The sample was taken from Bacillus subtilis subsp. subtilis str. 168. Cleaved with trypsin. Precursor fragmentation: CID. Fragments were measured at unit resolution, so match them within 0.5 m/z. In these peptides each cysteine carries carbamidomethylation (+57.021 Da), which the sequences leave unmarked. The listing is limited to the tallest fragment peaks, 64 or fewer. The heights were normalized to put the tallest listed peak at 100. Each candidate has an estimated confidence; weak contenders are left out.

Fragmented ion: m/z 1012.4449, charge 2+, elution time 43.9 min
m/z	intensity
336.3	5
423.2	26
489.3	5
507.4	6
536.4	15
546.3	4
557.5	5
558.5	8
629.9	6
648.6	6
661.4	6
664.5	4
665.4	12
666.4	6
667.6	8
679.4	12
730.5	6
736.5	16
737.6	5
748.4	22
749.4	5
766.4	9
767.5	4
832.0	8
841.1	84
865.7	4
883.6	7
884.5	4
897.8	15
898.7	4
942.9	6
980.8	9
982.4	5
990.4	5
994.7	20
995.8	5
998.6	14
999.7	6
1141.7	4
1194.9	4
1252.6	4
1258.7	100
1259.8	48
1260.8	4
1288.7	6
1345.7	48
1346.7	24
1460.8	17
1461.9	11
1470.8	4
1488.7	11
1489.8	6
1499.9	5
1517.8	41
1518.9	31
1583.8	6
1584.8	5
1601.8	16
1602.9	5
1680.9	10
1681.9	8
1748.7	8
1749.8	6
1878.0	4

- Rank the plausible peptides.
  ETIYGDSPYDM(ox)AELFEK [99%]

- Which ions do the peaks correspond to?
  [(423.2, "y3"), (536.4, "y4"), (665.4, "y5"), (736.5, "y6"), (883.6, "y7"), (998.6, "y8"), (1258.7, "y10"), (629.9, "y10++"), (1345.7, "y11"), (1460.8, "y12"), (1517.8, "y13"), (1680.9, "y14"), (841.1, "y14++"), (897.8, "y15++"), (507.4, "b4"), (679.4, "b6"), (766.4, "b7"), (1141.7, "b10"), (1288.7, "b11"), (1488.7, "b13"), (1601.8, "b14"), (1748.7, "b15"), (648.6, "y5-NH3"), (664.5, "y11-H2O++"), (1499.9, "y13-H2O"), (832.0, "y14-H2O++"), (489.3, "b4-H2O"), (546.3, "b5-H2O"), (661.4, "b6-H2O"), (748.4, "b7-H2O"), (1470.8, "b13-H2O"), (1583.8, "b14-H2O"), (666.4, "y5 isotope"), (737.6, "y6 isotope"), (767.5, "b7 isotope"), (884.5, "y7 isotope"), (999.7, "y8 isotope"), (1259.8, "y10 isotope"), (1346.7, "y11 isotope"), (1461.9, "y12 isotope"), (1489.8, "b13 isotope"), (1518.9, "y13 isotope"), (1584.8, "b14-H2O isotope"), (1602.9, "b14 isotope"), (1681.9, "y14 isotope"), (1749.8, "b15 isotope")]